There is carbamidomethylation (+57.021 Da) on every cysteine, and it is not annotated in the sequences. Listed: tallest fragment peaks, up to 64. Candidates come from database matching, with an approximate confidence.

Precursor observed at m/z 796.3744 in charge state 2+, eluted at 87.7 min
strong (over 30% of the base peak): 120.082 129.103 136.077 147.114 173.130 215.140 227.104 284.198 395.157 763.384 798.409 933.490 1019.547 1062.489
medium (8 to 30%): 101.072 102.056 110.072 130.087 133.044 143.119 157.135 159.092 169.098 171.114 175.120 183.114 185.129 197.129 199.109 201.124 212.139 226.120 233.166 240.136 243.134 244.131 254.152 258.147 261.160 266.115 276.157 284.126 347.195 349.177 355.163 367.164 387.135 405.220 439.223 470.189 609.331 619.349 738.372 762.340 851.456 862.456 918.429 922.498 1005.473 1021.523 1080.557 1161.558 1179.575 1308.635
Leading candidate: EGPECPALEGLYEK, 99%
Modified residues: only the fixed ones
Chemical formula: C69H106N16O25S
Share of listed intensity explained: 35%
Cleavages seen: 10 of 13
Protein: ATP-binding cassette family ATPase (KRE30, Q5A2T2)
Protein positions: 179-192
Matched peaks: y9 = 1019.547, y1-H2O = 129.103, y1 = 147.114, Y immonium = 136.077, b4-H2O = 395.157, internal PEC = 387.135, b3-H2O = 266.115, y10-H2O = 1161.558, y1-NH3 = 130.087, y5 = 609.331, y10 = 1179.575, y3 = 439.223, a1 = 102.056, y6 = 738.372, y2-H2O = 258.147, y7 = 851.456, y11 = 1308.635, b3 = 284.126, y2 = 276.157, C(cam) immonium = 133.044, y8 = 922.498

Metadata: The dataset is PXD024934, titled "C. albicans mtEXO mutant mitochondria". The sample was obtained from Candida albicans. The study examines how loss of the main mitochondrial RNA-degrading complex (mtEXO) changes the mitochondrial proteome of Candida albicans. Proteins from mitochondria isolated from mutant and control strains were compared by LC-MS/MS. Conditions of this sample: material: isolated mitochondria; extract: FASP trypsin digest. The protease here was trypsin. MS instrument: LTQ Orbitrap Elite | fragmentation: HCD.